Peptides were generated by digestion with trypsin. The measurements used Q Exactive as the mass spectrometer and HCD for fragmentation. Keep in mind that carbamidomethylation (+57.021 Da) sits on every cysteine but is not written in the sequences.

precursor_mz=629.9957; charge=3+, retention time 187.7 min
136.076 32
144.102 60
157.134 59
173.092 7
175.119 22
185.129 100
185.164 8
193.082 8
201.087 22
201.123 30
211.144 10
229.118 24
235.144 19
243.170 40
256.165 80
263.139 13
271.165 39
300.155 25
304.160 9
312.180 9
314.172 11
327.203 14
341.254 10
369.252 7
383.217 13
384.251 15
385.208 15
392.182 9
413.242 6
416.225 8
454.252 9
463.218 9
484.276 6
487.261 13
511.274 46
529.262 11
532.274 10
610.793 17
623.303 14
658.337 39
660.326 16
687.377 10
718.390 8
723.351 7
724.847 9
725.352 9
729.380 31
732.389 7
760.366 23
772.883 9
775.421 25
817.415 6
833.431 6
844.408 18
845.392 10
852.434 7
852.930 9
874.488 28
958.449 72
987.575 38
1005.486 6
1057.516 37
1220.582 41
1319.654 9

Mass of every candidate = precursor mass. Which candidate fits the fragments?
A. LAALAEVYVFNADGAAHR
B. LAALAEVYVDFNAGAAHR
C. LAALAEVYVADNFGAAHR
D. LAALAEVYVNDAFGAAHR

D, peptide LAALAEVYVNDAFGAAHR. A count of matched b and y ions gives 18 for A, 18 for B, 19 for C and 21 for D.

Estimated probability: 0.95
Fragment annotation: b2 (185.13), b3 (256.17), y9 (958.45), a2 (157.13), y5 (511.27), y11 (1220.58), y6 (658.34), y10 (1057.52), Y immonium (136.08), y7 (729.38), internal-EV-CO (201.12), internal-AEV (300.16), internal-EV (229.12), y14 2+ (760.37), internal-AE (201.09), y1 (175.12), internal-VY-CO (235.14), y8 (844.41), y11 2+ (610.79), y12 2+ (660.33), internal-ALAE (385.21), internal-AALA (327.20), y3 (383.22), internal-VY (263.14), internal-LAE (314.17), y10 2+ (529.26), a4 (341.25), y13 2+ iso1 (725.35), y13 2+ (724.85), y12 (1319.65), y2 (312.18), internal-AEVY (463.22), internal-EVY (392.18), y4 (454.25), y16 2+ iso1 (852.93), internal-AE-CO (173.09), b4 (369.25), y16 2+ (852.43), internal-LAEV (413.24)